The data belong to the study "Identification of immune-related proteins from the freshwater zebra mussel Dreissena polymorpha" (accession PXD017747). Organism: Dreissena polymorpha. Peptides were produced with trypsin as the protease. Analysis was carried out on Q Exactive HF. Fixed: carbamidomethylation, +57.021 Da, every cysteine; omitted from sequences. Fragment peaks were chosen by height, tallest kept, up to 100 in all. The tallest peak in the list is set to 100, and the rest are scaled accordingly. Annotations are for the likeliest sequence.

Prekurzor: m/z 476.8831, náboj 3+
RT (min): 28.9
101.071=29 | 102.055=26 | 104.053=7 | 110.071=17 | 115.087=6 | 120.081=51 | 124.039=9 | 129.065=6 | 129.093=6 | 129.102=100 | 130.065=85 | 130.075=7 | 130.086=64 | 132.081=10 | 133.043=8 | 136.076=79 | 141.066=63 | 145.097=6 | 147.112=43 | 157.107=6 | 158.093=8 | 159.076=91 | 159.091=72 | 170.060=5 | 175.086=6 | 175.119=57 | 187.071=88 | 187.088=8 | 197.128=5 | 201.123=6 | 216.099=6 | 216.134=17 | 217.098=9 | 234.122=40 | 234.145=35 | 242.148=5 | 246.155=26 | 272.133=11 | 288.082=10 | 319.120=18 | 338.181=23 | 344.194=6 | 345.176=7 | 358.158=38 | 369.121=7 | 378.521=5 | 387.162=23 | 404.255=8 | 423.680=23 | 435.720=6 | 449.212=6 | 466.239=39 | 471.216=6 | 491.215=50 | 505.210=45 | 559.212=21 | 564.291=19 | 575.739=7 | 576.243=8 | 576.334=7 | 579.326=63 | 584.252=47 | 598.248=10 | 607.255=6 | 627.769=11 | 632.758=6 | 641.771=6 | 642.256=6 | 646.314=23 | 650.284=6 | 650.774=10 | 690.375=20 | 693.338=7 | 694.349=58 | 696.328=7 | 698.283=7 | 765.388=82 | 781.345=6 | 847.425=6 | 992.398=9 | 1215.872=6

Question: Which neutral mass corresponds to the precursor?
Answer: The value is 1427.627 Da, the product of (m/z − 1.00728) and 3.

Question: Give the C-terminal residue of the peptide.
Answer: K, that is, lysine.

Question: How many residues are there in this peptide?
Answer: The peptide has 11 residues.

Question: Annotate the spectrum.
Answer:
ion	m/z
y1-18	129.102
imm(Y)	136.076
imm(W)	159.091
y1-17	130.086
b8(2+)	505.210
y1	147.112
b6(2+)	358.158
y2	234.145
b7(2+)	423.680
b3	387.162
b5	559.212
y2-18	216.134
b2	272.133
y10-18(2+)	627.769
internal-DDG	288.082
b9(2+)	598.248
b8-17	992.398
y5-18	696.328
imm(M)	104.053
b6-17	698.283
y6(2+)	435.720
b10-18(2+)	632.758
b10(2+)	641.771

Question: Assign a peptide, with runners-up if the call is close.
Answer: RDDGDRMYWSK
Estimated probability: 0.99

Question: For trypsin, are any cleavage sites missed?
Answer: The number of missed sites is 2: after R1 and R6.

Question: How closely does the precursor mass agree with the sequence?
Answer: Since the calculated m/z is 476.8823, the error works out to +1.6 ppm.

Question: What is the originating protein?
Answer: NTR domain-containing protein (DPMN_172131, A0A9D4E2J1), residues 1235 to 1245.